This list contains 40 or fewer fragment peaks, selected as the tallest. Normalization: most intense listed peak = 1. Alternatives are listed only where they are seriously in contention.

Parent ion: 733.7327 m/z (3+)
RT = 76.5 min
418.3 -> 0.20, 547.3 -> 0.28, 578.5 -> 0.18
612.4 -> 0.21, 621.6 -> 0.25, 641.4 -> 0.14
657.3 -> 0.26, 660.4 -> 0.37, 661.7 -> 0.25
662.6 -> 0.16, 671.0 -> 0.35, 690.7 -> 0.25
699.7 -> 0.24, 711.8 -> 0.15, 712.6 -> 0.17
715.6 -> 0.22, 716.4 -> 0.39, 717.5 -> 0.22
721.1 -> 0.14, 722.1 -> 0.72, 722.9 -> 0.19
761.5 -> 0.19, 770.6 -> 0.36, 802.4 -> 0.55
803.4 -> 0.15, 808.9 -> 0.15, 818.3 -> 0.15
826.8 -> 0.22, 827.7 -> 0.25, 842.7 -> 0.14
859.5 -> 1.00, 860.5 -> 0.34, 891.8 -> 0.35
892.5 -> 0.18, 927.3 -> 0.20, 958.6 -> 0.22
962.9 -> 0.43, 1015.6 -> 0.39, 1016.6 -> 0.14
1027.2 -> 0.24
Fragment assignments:
418.3: y4
547.3: y5
660.4: y6
802.4: y8
859.5: y9
958.6: y10
1015.6: y11
621.6: b13^2+
671.0: b14^2+
699.7: b15^2+
770.6: b17^2+
891.8: b19^2+
927.3: b20^2+
962.9: b21^2+
1027.2: b22^2+
612.4: b13-H2O^2+
761.5: b17-H2O^2+
803.4: y8 iso1
860.5: y9 iso1
1016.6: y11 iso1
Match: EGKDVSIIATGIGVGAALEAAEK
Assignment confidence: 99%
Chemical formula: C95H163N25O34; Calculated monoisotopic mass: 2198.1794 Da; Error: -1.4 ppm; Share of listed intensity explained: 59%; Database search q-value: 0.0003; Protein match: Transketolase (SAMN02745229_00876, A0A1M5V571); Organism: Butyrivibrio fibrisolvens

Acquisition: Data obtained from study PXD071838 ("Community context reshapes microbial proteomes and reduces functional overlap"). Proteins were cut into peptides with trypsin. Spectra were acquired by CID fragmentation. Fragment m/z values are accurate only to about 0.5.